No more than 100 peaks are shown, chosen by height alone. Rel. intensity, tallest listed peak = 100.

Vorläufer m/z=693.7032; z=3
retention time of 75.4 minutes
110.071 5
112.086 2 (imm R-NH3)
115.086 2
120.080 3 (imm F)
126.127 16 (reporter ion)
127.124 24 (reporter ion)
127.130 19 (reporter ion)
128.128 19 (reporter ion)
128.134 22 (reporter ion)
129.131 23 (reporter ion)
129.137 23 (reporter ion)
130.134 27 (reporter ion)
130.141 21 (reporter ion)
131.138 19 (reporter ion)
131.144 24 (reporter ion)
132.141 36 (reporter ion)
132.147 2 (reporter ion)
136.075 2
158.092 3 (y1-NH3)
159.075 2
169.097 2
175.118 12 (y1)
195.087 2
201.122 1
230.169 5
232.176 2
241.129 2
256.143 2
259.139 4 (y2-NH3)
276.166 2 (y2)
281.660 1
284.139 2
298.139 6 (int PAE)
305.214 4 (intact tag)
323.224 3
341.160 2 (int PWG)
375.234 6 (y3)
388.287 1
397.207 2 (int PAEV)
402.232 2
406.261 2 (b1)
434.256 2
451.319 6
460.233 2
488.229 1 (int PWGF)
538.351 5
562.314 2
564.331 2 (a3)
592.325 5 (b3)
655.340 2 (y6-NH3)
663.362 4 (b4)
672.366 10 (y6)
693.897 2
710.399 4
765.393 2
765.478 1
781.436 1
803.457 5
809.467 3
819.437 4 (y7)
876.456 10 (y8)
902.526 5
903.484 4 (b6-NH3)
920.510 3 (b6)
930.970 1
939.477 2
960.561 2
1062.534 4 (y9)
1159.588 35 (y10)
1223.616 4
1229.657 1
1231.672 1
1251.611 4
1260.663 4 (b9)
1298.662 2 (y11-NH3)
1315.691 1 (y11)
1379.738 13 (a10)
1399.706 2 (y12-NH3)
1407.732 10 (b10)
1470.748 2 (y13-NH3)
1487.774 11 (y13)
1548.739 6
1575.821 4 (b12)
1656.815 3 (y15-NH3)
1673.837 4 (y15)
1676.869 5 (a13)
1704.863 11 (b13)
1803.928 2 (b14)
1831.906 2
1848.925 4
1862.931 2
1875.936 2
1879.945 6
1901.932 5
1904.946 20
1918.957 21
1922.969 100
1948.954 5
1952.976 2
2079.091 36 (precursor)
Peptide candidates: {"(tmtpro)-TGEATRPWGFPAEVTR": "99%"}
Modifications: a TMTpro tag on the N-terminus; Chemical formula: C87[13C]7H144N24[15N]2O27; Monoisotopic mass: 2078.0870 Da; Precursor mass error: +0.4 ppm; Share of listed intensity explained: 66%; Backbone bonds with an ion: 13 of 15; Source protein: Aggrecan core protein (Acan, Q61282); Residues: 436-451; Observed mass: 2078.088 Da

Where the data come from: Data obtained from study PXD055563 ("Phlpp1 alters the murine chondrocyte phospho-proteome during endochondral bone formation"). Biological source: Mus musculus. Conditions of this sample: material: chondrocytes; extract: total protein (unenriched); fraction: 04. Digestion: trypsin. The instrument in this experiment was Orbitrap Fusion Lumos.